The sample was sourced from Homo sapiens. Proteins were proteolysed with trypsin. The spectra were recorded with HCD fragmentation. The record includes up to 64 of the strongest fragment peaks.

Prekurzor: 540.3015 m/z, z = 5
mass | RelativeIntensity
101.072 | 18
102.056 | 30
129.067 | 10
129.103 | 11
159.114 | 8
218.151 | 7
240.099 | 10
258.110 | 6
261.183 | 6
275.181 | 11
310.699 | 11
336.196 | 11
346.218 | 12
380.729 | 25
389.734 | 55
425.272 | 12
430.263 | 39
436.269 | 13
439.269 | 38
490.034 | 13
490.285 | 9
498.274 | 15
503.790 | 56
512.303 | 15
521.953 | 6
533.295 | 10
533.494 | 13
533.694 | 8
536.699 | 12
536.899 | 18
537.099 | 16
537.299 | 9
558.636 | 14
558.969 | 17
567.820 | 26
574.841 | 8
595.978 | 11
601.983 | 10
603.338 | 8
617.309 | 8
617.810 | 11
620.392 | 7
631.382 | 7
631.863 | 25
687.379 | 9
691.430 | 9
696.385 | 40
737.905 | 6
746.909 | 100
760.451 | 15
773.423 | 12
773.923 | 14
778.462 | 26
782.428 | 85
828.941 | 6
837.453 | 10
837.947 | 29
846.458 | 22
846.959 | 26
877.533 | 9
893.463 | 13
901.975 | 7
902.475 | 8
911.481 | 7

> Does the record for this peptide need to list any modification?
None.

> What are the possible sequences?
KAHVLAASVEQATENFLEKGDKIAK
Assignment confidence: very high

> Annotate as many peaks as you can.
Imm-Q at 101.07, Imm-E at 102.06, y1-H2O at 129.10, y2 at 218.15, internal EQ-H2O at 240.10, internal EQ at 258.11, b5^2 at 275.18, b6^2 at 310.70, b10^3 at 336.20, b7^2 at 346.22, b8-H2O^2 at 380.73, b8^2 at 389.73, b9-H2O^2 at 430.26, b4 at 436.27, b9^2 at 439.27, y13^3 at 498.27, b10^2 at 503.79, y14^3 at 521.95, parent-H2O^5 at 536.70, parent-NH3^5 at 536.90, parent-NH3^5 M+1 at 537.10, parent-NH3^5 M+2 at 537.30, b11^2 at 567.82, y10^2 at 574.84, b12^2 at 603.34, b6 at 620.39, y6 at 631.38, y11^2 at 631.86, y12-H2O^2 at 687.38, b7 at 691.43, y12^2 at 696.39, y13-H2O^2 at 737.91, y13^2 at 746.91, b8-H2O at 760.45, y14-H2O^2 at 773.42, y14-H2O^2 M+1 at 773.92, b8 at 778.46, y14^2 at 782.43, y15-H2O^2 at 837.45, y15-NH3^2 at 837.95, y15^2 at 846.46, y15^2 M+1 at 846.96, b9 at 877.53, y16-H2O^2 at 901.98, y16-H2O^2 M+1 at 902.48

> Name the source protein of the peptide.
Catenin alpha-1 (CTNNA1, P35221), residues 57 to 81.

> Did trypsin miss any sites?
3 found, after K1, K19 and K22.

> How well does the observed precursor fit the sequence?
The error is +7.9 ppm relative to the theoretical m/z of 540.2972.

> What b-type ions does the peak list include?
b4, b5, b6, b7, b8, b9, b10, b11 and b12.